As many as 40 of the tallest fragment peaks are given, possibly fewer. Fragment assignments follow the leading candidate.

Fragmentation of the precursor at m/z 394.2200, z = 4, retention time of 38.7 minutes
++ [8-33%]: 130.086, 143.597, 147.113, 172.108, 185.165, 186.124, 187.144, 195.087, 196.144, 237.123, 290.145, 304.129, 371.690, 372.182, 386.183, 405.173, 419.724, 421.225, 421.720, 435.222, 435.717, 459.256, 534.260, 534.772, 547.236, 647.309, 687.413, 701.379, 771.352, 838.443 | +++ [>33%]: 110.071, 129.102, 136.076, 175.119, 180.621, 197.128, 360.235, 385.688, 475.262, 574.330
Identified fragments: y1 +R (175.119), y3 +GK (360.235), y3 2+ (180.621), y4 +D (475.262), y5 +V (574.330), y6 +L (687.413), y2-NH3 2+ (143.597), y3-NH3 2+ (172.108), b7-NH3 (771.352), b7-H2O 2+ (385.688), b7-NH3 2+ (386.183), b8-H2O 2+ (435.222), b8-NH3 2+ (435.717), int. GK (186.124), int. HG (195.087), immonium H (110.071)
Possible sequences:
1) QLTNHGHVLVDGKR | highly likely, 90%
Modifications: none
Error: +1.5 ppm
Intensity explained: 57%
Bonds covered: 5 of 13

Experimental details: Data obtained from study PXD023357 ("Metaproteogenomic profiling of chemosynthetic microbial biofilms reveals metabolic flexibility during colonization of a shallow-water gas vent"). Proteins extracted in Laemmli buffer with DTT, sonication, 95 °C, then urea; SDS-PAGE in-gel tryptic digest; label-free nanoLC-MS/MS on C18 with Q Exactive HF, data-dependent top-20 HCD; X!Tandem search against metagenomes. Recorded for this sample: organism: microbial mat metagenome (Epsilon- and Gammaproteobacteria); material: filamentous microbial biofilm; setting: shallow-water marine gas vent, about 3 m depth; extract: total protein, Laemmli buffer and urea, in-gel trypsin digest; method: label-free nanoLC-MS/MS, C18, Q Exactive HF, data-dependent acquisition. The protein sample was treated with trypsin for digestion.